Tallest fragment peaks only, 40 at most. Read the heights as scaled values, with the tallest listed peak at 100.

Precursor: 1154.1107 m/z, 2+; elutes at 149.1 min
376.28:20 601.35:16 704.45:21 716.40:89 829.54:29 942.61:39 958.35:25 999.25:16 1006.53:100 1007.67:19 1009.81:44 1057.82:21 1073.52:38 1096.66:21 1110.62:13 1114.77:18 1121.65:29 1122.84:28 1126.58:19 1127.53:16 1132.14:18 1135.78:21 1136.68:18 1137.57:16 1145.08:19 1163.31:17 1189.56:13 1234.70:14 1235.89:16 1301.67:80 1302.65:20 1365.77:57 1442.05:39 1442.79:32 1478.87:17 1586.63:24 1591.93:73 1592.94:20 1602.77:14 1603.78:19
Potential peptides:
  [TMT6plex]-GAGGEDLIMLDIYAIEELR	probable
Mods: a TMT 6/10/11-plex tag on the N-terminus | Chemical formula: C99[13C]4H168N23[15N]O33S | Theoretical neutral mass: 2306.2031 Da | Precursor mass error: +1.6 ppm | Share of listed intensity explained: 56% | Order taken from the database: G1-E5, I12-R19
Annotation:
376.28 20 ?
601.35 16 b5
704.45 21 ?
716.40 89 b6
829.54 29 b7
942.61 39 b8
958.35 25 ?
999.25 16 ?
1006.53 100 y8
1007.67 19 y8+i
1009.81 44 ?
1057.82 21 ?
1073.52 38 b9
1096.66 21 ?
1110.62 13 ?
1114.77 18 ?
1121.65 29 y9
1122.84 28 ?
1126.58 19 ?
1127.53 16 ?
1132.14 18 ?
1135.78 21 ?
1136.68 18 ?
1137.57 16 ?
1145.08 19 parent-H2O^2
1163.31 17 ?
1189.56 13 ?
1234.70 14 y10
1235.89 16 ?
1301.67 80 b11
1302.65 20 b11+i
1365.77 57 y11
1442.05 39 ?
1442.79 32 ?
1478.87 17 y12
1586.63 24 ?
1591.93 73 y13
1592.94 20 y13+i
1602.77 14 ?
1603.78 19 ?

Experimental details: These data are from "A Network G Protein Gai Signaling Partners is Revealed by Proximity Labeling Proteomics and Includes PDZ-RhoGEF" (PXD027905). The specimen is from Homo sapiens. Proteins were cut into peptides with trypsin. Setup: Orbitrap Fusion, CID. Fragment masses are of low resolution, good to about 0.5 m/z.